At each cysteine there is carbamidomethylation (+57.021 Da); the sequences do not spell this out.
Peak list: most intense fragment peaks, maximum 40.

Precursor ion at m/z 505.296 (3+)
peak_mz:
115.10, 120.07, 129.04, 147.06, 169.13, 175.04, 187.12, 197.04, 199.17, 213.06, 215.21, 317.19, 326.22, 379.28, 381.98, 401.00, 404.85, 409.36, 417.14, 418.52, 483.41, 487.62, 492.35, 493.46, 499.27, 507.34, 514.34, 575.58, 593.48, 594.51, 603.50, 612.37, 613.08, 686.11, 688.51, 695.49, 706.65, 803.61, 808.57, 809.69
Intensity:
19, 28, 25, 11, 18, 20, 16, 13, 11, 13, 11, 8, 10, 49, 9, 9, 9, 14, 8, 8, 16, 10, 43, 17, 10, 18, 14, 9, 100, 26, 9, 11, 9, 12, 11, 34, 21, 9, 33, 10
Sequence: TGKPVPDLLTLFGR
Match probability: 0.99
Modifications: none
Elemental formula: C70H116N18O19
Calculated monoisotopic mass: 1512.8664 Da
Intensity explained: 56%
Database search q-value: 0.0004
Precursor neutral mass: 1512.866 Da
Identified fragments: imm. F = 120.07 | y2-NH3 = 215.21 | y3 = 379.28 | b8(2+) = 404.85 | b5 = 483.41 | y4 = 492.35 | y4 isotope = 493.46 | y5 = 593.48 | y5 isotope = 594.51 | y6-H2O = 688.51 | b7 = 695.49 | y6 = 706.65 | b8 = 808.57 | b8 isotope = 809.69

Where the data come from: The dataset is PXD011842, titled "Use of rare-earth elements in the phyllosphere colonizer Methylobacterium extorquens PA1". Derived from Methylorubrum extorquens PA1. Sample details: strain: PA1; material: bacterial cells. The proteins were cleaved with trypsin. The measurements used Orbitrap Fusion as the mass spectrometer and HCD for fragmentation. Low-resolution MS/MS; allow 0.5 m/z on fragment masses.